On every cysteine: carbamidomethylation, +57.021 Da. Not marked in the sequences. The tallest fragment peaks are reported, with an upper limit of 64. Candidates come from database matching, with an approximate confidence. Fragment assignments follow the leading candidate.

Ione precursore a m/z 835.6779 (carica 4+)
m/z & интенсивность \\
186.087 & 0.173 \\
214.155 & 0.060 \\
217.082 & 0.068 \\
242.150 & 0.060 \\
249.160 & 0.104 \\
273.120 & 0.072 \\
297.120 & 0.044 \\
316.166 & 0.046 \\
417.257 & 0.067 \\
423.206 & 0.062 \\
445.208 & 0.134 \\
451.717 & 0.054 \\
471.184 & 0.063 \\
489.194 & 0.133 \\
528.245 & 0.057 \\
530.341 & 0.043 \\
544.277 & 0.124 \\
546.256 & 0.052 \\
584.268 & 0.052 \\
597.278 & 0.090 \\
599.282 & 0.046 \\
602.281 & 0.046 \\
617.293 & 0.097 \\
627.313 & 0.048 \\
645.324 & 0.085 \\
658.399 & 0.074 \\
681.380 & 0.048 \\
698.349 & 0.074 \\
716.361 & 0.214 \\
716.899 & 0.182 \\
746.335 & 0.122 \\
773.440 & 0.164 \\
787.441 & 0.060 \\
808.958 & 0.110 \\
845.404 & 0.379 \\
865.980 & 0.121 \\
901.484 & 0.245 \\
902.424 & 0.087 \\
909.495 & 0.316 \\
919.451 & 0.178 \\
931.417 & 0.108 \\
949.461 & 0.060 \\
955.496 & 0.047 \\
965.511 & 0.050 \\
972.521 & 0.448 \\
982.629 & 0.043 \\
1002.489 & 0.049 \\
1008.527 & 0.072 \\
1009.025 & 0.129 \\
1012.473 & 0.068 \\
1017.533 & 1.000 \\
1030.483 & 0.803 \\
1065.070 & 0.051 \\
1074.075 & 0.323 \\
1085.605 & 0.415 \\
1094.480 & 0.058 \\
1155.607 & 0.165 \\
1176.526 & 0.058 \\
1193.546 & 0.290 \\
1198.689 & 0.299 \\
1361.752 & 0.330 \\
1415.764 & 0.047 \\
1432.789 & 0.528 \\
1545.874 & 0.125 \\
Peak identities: 1017.533 -> y19^2 | 1030.483 -> b10 | 1432.789 -> y13 | 972.521 -> y9 | 1085.605 -> y10 | 845.404 -> b8 | 1361.752 -> y12 | 1074.075 -> y20^2 | 909.495 -> y17^2 | 1198.689 -> y11 | 1193.546 -> b11 | 901.484 -> y8 | 716.361 -> b7 | 716.899 -> y13^2 | 186.087 -> int(GQ) | 1155.607 -> y21^2 | 773.440 -> y14^2 | 445.208 -> int(PAFE) | 1009.025 -> y19-17^2 | 1545.874 -> y14 | 544.277 -> b5 | 865.980 -> y16^2 | 808.958 -> y15^2 | 617.293 -> int(PAFETA) | 902.424 -> b9 | 645.324 -> b6 | 658.399 -> y6 | 698.349 -> b7-18 | 1008.527 -> y19-18^2 | 273.120 -> int(SNA) | 217.082 -> int(SE) | 1012.473 -> b10-18 | 417.257 -> y4 | 787.441 -> y7 | 242.150 -> int(QL) | 214.155 -> int(QL-28) | 1176.526 -> b11-17 | 546.256 -> int(PAFET) | 1065.070 -> y20-18^2 | 965.511 -> y18-17^2 | 1002.489 -> a10 | 681.380 -> y12^2 | 627.313 -> b6-18 | 1415.764 -> y13-17 | 955.496 -> y9-17 | 316.166 -> int(PAF) | 530.341 -> y5
Putative IDs: {"VPAFETAEGQYLSESNAIAYLLANEQLRGGK": "80%", "PVAFETAEGQYLSESNAIAYLLANEQLRGGK": "15%"}
The order of two neighbouring residues is in doubt.

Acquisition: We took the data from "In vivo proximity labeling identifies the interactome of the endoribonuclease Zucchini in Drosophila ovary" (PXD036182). The sample originates from Drosophila melanogaster. The sample: material: ovary; genotype: transgenic Zucchini-TurboID; treatment: bait: Zucchini-TurboID; extract: streptavidin-enriched biotinylated peptides. The proteins had been digested by trypsin. The measurements used Orbitrap Eclipse as the mass spectrometer and HCD for fragmentation.